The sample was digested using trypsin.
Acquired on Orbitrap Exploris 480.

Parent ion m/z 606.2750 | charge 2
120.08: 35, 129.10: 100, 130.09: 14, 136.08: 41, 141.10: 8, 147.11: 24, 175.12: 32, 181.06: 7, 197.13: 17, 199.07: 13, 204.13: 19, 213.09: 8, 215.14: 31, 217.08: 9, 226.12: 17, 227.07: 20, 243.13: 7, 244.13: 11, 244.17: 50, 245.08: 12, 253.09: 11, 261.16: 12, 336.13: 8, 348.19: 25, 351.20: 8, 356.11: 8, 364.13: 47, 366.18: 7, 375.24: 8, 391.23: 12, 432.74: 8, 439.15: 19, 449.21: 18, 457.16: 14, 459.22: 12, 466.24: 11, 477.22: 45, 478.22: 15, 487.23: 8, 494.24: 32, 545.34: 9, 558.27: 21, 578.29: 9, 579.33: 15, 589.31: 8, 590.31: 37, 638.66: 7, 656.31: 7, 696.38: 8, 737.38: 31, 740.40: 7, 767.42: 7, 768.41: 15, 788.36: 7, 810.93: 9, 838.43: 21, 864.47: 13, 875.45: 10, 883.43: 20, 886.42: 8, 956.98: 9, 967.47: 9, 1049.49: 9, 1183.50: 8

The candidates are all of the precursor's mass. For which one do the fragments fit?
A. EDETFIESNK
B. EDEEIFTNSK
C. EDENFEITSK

Choice A (EDETFIESNK). Count of matched b and y ions: 8 for A, 5 for B and 4 for C.

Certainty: 0.99
Fragment matches: y1 +K (147.11), y2 +N (261.16), y3 +S (348.19), y5 +IE (590.31), y6 +F (737.38), y7 +T (838.43), y8 +E (967.47), b2 +ED (245.08), y1-18 (129.10), y1-17 (130.09), y2-17 (244.13), y4-18 (459.22), b2-18 (227.07), b3-18 (356.11), b4-18 (457.16), a2 (217.08), imm(F) (120.08)